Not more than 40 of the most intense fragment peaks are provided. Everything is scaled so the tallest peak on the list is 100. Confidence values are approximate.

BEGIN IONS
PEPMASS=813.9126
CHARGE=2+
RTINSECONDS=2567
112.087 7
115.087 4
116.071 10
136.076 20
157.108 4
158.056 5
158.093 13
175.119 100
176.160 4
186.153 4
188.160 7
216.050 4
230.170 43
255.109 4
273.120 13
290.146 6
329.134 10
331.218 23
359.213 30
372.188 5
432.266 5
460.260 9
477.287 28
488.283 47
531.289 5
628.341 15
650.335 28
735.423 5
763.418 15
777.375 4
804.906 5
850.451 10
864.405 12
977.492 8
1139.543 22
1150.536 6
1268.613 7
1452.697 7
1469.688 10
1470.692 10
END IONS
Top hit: [TMT6plex]-ETW[Trp->Kynurenin]LSSSDVVDR
Match confidence: 0.90
Not ruled out: -
Mods: a TMT 6/10/11-plex tag on the N-terminus and oxidation to kynurenine on W3
Mass error: +0.4 ppm
Share of listed intensity explained: 76%
Cleavages seen: 8 of 11
Source protein: Cardiomyopathy-associated protein 5 (Cmya5, Q70KF4)
Location: 2164-2175
Species: Mus musculus
Observed mass: 1625.811 Da
Ion assignments:
m/z 112.087: Imm-R-17
m/z 157.108: y1-18
m/z 158.093: y1-17
m/z 175.119: y1
m/z 230.170: tag ion
m/z 273.120: y2-17
m/z 290.146: y2
m/z 331.218: a1
m/z 359.213: b1
m/z 372.188: y3-17
m/z 432.266: a2
m/z 460.260: b2
m/z 488.283: y4
m/z 650.335: b3
m/z 735.423: a4
m/z 763.418: b4
m/z 777.375: y7
m/z 804.906: precursor-18^2
m/z 850.451: b5
m/z 864.405: y8
m/z 977.492: y9
m/z 1139.543: b8
m/z 1150.536: y10-17
m/z 1268.613: y11
m/z 1452.697: b11

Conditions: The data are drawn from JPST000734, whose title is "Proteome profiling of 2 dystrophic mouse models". Sample from Mus musculus. Sample conditions: strain: C57BL/6 background; material: tibialis anterior muscle; health: mixed: healthy and Duchenne muscular dystrophy models; time: 16 weeks of age; multiplexed genotypes: wild type, mdx, mdx52 (3 mice each); fraction: IEF fraction 15. Cleaved with trypsin. Measured on Q Exactive (HCD).